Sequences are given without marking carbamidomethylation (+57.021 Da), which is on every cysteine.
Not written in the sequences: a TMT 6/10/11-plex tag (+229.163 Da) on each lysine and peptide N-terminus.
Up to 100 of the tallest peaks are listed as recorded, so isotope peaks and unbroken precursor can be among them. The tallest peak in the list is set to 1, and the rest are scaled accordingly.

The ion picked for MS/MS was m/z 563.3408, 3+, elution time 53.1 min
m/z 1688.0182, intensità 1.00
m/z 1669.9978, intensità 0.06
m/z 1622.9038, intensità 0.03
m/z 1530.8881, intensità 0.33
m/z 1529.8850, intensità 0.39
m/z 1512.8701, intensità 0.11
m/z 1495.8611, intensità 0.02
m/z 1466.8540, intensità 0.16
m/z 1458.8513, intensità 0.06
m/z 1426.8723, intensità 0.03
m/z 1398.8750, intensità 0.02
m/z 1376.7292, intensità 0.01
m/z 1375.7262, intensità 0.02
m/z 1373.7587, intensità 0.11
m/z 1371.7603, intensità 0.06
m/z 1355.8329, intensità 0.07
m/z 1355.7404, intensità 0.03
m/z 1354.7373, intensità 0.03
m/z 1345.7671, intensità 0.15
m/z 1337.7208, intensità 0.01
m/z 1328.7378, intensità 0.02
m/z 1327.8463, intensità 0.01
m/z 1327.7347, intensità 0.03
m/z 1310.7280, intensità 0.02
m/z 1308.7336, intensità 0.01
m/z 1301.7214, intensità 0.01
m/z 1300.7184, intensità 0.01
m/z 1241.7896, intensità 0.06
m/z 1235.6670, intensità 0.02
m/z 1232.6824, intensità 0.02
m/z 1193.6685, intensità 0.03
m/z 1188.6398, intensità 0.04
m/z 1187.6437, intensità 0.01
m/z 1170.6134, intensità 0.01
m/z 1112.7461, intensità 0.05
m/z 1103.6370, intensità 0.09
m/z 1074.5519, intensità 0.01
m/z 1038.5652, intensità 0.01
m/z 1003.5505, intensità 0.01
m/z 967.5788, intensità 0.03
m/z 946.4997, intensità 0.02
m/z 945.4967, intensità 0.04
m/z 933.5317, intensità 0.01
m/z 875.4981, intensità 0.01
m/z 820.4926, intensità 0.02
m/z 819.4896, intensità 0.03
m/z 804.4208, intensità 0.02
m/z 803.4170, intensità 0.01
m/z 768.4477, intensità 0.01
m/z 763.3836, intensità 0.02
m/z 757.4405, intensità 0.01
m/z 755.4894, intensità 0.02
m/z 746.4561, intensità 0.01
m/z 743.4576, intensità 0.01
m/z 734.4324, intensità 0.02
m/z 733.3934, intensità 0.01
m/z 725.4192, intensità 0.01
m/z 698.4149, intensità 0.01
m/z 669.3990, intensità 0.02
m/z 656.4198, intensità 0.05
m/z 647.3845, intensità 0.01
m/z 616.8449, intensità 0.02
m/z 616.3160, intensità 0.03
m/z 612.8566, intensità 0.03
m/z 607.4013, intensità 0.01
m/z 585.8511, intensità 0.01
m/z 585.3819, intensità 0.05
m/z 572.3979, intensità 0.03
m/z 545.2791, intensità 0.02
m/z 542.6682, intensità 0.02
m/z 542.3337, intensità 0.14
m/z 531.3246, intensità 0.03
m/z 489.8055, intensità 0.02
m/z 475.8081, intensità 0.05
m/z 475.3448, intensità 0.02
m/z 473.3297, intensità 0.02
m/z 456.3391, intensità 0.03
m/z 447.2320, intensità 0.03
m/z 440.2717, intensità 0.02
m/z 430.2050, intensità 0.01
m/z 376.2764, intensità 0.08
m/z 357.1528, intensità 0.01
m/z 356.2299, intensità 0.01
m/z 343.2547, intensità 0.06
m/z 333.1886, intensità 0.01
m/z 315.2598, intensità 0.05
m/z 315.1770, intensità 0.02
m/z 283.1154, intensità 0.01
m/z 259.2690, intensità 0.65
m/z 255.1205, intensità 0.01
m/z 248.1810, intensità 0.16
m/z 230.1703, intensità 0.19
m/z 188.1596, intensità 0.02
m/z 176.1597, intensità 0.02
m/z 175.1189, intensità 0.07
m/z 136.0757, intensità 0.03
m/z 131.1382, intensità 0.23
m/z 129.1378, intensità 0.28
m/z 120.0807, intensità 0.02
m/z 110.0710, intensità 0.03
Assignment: IIEAVKENASR
Confidence: firm
PTMs: only the fixed ones; Chemical formula: C68[13C]8H132N18[15N]2O22; Calculated mass: 1687.0034 Da; Cleavages seen: 10 of 10; Species: Bacillus subtilis; Precursor neutral mass: 1687.001 Da; Order taken from the database: none
Peak identities: reporter at 129.1378, reporter at 131.1382, y1 at 175.1189, intact tag at 230.1703, y3-H2O at 315.1770, a1 at 315.2598, y3 at 333.1886, b1 at 343.2547, y4-NH3 at 430.2050, y4 at 447.2320, b2 at 456.3391, b3 at 585.3819, y9 2+ at 616.8449, b4 at 656.4198, b5 at 755.4894, y6 at 933.5317, y8 at 1103.6370, b6 at 1112.7461, y9 at 1232.6824, b7 at 1241.7896, a8 at 1327.8463, y10 at 1345.7671, b8 at 1355.8329, a9 at 1398.8750, b9 at 1426.8723, prec at 1688.0182

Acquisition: The sample comes from Bacillus subtilis PY79. The sample: strain: PY79; material: mature spores; extract: high pH reversed-phase peptide fraction; fraction: 5. Digestion: trypsin. Which instrument? Orbitrap Fusion.